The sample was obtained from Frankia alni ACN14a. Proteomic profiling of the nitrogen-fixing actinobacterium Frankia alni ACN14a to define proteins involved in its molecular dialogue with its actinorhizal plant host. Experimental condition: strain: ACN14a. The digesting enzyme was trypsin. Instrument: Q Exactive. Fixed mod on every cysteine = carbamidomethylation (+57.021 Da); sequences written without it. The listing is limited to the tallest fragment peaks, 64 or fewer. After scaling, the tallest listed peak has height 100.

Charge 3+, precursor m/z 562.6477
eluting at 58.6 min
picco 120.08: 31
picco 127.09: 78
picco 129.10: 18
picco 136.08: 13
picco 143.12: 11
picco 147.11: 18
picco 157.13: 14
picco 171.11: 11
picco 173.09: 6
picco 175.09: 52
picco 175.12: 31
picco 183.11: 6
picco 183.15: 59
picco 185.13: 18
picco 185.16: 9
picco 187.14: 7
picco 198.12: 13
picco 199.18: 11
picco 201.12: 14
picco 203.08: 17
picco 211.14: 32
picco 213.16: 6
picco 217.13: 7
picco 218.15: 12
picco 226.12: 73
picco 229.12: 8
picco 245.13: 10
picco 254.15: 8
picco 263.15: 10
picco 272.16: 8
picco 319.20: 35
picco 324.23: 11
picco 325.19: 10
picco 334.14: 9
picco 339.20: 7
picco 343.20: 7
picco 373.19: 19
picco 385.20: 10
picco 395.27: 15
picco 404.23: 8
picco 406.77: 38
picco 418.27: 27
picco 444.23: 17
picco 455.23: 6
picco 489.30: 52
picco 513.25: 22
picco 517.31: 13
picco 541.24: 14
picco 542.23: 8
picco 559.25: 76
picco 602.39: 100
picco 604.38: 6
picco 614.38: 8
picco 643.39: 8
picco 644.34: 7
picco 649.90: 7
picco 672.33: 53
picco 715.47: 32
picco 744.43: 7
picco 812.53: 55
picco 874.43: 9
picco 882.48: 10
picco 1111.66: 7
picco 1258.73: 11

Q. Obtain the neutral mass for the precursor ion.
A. Take the m/z, subtract 1.00728, multiply what remains by 3, and you get 1684.921 Da.

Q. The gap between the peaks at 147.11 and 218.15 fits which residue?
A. A residue mass of 71.04, that of alanine (A), matches the observed gap of 71.04.

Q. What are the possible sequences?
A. AMPQFADLPIIAVTAK 99%

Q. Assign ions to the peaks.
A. F immonium 120.08 | y_1-H2O 129.10 | y_1 147.11 | a_2 175.09 | y_2-NH3 201.12 | b_2 203.08 | y_2 218.15 | AVT-H2O internal 254.15 | AVT internal 272.16 | y_3 319.20 | LPI internal 324.23 | FAD internal 334.14 | AVTA internal 343.20 | PQF internal 373.19 | PIIA internal 395.27 | y_8 2+ 406.77 | y_4 418.27 | y_5 489.30 | PQFAD internal 559.25 | y_6 602.39 | PQFADL internal 672.33 | y_7 715.47 | y_8 812.53 | y_11 1111.66 | y_12 1258.73

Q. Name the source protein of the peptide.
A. Circadian input-output histidine kinase CikA (FRAAL6455, Q0RBV2), residues 1283 to 1298.